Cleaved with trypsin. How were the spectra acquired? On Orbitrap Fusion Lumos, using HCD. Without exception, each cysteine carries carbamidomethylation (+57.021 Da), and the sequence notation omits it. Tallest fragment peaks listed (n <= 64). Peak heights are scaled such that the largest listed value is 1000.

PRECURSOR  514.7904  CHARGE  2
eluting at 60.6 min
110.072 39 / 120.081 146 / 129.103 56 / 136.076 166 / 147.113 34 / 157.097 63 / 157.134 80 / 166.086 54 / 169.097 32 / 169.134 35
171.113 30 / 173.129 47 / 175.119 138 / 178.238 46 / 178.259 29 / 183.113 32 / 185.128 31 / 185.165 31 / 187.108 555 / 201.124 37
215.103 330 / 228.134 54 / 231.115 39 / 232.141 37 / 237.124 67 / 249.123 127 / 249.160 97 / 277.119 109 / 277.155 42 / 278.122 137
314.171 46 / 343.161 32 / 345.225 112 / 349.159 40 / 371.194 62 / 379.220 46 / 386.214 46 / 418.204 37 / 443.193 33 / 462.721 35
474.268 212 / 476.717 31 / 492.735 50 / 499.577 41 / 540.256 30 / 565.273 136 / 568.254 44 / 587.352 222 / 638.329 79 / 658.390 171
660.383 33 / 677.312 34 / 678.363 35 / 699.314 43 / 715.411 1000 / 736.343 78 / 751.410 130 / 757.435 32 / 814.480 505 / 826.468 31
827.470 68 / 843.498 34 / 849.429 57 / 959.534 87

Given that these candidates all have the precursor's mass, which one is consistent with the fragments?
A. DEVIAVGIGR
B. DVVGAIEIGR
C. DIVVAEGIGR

B, sequence DVVGAIEIGR. Matches (b and y ions) = 3 for A, 11 for B and 3 for C.

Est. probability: 0.99
Peaks accounted for:
| m/z | ion |
|---|---|
| 129.103 | VG-28 internal |
| 157.097 | VG internal |
| 157.134 | AI-28 internal |
| 171.113 | IG internal |
| 175.119 | y(1) |
| 185.128 | AI internal |
| 187.108 | a(2) |
| 215.103 | b(2) |
| 228.134 | VGA internal |
| 232.141 | y(2) |
| 314.171 | b(3) |
| 345.225 | y(3) |
| 371.194 | b(4) |
| 474.268 | y(4) |
| 587.352 | y(5) |
| 658.390 | y(6) |
| 715.411 | y(7) |
| 814.480 | y(8) |
Further peaks fit a co-eluting peptide: EFATHPALIFQDR, 3+, precursor 515.60. Ions: b(2) 277.119, y(3) 418.204, y(4) 565.273, y(5) 678.363, y(8) 959.534